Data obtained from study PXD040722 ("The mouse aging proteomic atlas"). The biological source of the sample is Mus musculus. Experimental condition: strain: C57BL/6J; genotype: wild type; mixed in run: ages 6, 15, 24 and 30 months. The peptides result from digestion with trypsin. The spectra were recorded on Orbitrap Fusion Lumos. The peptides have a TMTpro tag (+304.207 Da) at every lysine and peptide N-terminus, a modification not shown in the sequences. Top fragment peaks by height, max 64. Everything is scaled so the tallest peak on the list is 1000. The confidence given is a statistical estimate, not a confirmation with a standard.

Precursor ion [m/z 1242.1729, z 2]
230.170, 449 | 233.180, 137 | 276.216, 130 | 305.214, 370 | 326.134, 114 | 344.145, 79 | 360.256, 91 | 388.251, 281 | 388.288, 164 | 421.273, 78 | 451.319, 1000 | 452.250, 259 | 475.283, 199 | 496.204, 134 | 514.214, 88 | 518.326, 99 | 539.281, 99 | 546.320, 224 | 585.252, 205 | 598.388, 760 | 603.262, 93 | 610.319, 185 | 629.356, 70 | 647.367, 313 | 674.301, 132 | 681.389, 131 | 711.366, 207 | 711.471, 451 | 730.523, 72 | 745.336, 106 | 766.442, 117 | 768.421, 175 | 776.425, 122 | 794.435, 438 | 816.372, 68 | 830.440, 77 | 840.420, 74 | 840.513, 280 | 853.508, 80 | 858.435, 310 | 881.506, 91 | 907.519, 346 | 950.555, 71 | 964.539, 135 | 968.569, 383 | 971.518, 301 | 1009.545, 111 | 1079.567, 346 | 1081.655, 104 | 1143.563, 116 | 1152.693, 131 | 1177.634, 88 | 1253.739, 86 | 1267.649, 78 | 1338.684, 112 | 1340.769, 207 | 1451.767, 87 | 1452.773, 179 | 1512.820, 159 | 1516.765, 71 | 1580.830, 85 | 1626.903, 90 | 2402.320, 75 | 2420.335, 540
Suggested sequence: M(ox)SATFIGN(deam)STAIQELFK (98%)
PTMs: oxidation on M1 and deamidation on N8 | Molecular formula: C99[13C]14H181N21[15N]4O34S | Explained intensity: 63% | Cleavages seen: 15 of 16 | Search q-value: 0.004
Fragment assignments:
230.170, 449 <none> | 233.180, 137 <none> | 276.216, 130 <none> | 305.214, 370 <intact tag> | 326.134, 114 <none> | 344.145, 79 <none> | 360.256, 91 <none> | 388.251, 281 <none> | 388.288, 164 <none> | 421.273, 78 <none> | 451.319, 1000 <y1> | 452.250, 259 <b1> | 475.283, 199 <b2-CH4SO> | 496.204, 134 <none> | 514.214, 88 <none> | 518.326, 99 <none> | 539.281, 99 <b2> | 546.320, 224 <b3-CH4SO> | 585.252, 205 <none> | 598.388, 760 <y2> | 603.262, 93 <none> | 610.319, 185 <b3> | 629.356, 70 <none> | 647.367, 313 <b4-CH4SO> | 674.301, 132 <none> | 681.389, 131 <none> | 711.366, 207 <b4> | 711.471, 451 <y3> | 730.523, 72 <none> | 745.336, 106 <none> | 766.442, 117 <none> | 768.421, 175 <none> | 776.425, 122 <none> | 794.435, 438 <b5-CH4SO> | 816.372, 68 <none> | 830.440, 77 <a5> | 840.420, 74 <b5-H2O> | 840.513, 280 <y4> | 853.508, 80 <none> | 858.435, 310 <b5> | 881.506, 91 <none> | 907.519, 346 <b6-CH4SO> | 950.555, 71 <y5-H2O> | 964.539, 135 <b7-CH4SO> | 968.569, 383 <y5> | 971.518, 301 <b6> | 1009.545, 111 <none> | 1079.567, 346 <b8-CH4SO> | 1081.655, 104 <y6> | 1143.563, 116 <b8> | 1152.693, 131 <y7> | 1177.634, 88 <none> | 1253.739, 86 <y8> | 1267.649, 78 <b10-CH4SO> | 1338.684, 112 <b11-CH4SO> | 1340.769, 207 <y9> | 1451.767, 87 <b12-CH4SO> | 1452.773, 179 <none> | 1512.820, 159 <y11> | 1516.765, 71 <none> | 1580.830, 85 <none> | 1626.903, 90 <none> | 2402.320, 75 <none> | 2420.335, 540 <none>